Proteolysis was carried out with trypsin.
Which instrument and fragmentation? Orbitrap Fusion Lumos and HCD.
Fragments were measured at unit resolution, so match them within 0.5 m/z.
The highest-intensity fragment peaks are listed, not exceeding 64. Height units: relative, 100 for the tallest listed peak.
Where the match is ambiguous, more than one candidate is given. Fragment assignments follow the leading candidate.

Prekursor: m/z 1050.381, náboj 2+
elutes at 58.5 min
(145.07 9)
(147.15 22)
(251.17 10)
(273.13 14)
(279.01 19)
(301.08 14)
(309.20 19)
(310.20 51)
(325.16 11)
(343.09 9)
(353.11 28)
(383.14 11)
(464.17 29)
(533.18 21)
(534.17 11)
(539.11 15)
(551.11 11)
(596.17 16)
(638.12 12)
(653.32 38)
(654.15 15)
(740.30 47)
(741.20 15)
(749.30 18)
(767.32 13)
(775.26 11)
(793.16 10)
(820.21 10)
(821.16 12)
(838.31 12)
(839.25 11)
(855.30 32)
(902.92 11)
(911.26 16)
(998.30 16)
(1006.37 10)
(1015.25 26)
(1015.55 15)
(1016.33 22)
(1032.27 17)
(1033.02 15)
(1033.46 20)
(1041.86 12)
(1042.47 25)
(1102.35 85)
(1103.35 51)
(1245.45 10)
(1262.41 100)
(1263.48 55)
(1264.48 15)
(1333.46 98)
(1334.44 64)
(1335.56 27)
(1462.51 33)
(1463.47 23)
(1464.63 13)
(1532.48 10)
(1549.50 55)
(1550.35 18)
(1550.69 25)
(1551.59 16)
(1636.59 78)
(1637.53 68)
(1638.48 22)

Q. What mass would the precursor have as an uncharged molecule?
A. Subtract 1.00728 from the m/z and multiply the result by 2: 2098.747 Da.

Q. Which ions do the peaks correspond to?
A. 147.15 y1 +K, 310.20 y2 +Y, 539.11 y5 +GGD, 596.17 y6 +G, 653.32 y7 +G, 740.30 y8 +S, 855.30 y9 +D, 1015.25 y10 +C(+57.02), 1102.35 y11 +S, 1262.41 y12 +C(+57.02), 1333.46 y13 +A, 1462.51 y14 +E, 1549.50 y15 +S, 775.26 y15²⁺, 1636.59 y16 +S, 911.26 y18²⁺ +GQ, 279.01 b2 +YD, 464.17 b4 +GQ, 551.11 b5 +S, 638.12 b6 +S, 767.32 b7 +E, 838.31 b8 +A, 998.30 b9 +C(+57.02), 1245.45 b11 +SC(+57.02), 1532.48 y15-NH3, 533.18 b5-H2O, 749.30 b7-H2O, 820.21 b8-H2O, 821.16 b8-NH3, 251.17 a2, 654.15 y7 isotope, 741.20 y8 isotope, 1103.35 y11 isotope, 1263.48 y12 isotope, 1334.44 y13 isotope, 1463.47 y14 isotope, 1550.35 y15 isotope, 1637.53 y16 isotope

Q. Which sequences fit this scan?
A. YDGQSSEAC(+57.02)SC(+57.02)DSGGGGDYK
Reliability: confident, 99%

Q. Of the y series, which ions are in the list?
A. y1, y2, y5, y6, y7, y8, y9, y10, y11, y12, y13, y14, y15, y16 and y18.

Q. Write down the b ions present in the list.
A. b2, b4, b5, b6, b7, b8, b9 and b11.

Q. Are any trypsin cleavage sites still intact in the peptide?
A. Zero.